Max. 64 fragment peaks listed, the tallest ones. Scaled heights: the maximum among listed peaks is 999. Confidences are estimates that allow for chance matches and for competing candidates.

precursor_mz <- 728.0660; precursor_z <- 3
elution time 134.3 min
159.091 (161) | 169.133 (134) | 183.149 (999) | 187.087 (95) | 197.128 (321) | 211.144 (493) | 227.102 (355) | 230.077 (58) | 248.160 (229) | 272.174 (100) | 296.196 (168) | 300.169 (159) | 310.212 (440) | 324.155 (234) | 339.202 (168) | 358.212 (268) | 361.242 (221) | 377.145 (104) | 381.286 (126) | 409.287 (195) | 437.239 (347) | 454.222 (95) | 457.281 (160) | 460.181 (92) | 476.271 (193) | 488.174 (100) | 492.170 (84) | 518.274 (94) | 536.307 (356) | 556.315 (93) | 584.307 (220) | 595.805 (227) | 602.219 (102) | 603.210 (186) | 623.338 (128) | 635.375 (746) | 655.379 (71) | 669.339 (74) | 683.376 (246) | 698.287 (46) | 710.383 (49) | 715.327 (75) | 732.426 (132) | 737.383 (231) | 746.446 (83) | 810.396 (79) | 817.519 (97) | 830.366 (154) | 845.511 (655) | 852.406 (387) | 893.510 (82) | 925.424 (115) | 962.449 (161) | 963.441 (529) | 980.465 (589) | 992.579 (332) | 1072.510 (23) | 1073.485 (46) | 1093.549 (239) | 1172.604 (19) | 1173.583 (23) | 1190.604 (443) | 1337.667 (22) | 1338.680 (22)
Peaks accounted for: internal-LP-CO (183.149), b6 (635.375), b8 (845.511), y8 (980.465), y8-NH3 (963.441), internal-LP (211.144), y10 (1190.604), internal-PVL (310.212), y7 (852.406), internal-PVLPE (536.307), internal-PE (227.102), internal-LPEP (437.239), b9 (992.579), b2 (197.128), internal-PLF (358.212), y9 (1093.549), internal-PEP (324.155), y6 (737.383), y2 (248.160), y10 2+ (595.805), y3 (361.242), internal-PEPLF (584.307), y4 (476.271), b3 (296.196), internal-PIQ (339.202), y8-H2O (962.449), a2 (169.133), b7 (732.426), y5 (623.338), internal-DNF (377.145), a8 (817.519), internal-DNFD (492.170), y11 2+ (669.339), internal-DN (230.077), y10-NH3 (1173.583), y11 M+1 (1338.680), y11 (1337.667)
Potential peptides:
* VPVLPEPLFPIQDNFDLTK (confidence 99%)
Modifications: none; Monoisotopic mass: 2181.1722 Da; Matched intensity: 79%; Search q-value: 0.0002

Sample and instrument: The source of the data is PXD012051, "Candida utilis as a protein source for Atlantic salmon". Origin (species): Salmo salar. Sample details: material: blood plasma. The sample was digested using trypsin. The experiment used Q Exactive as its mass spectrometer.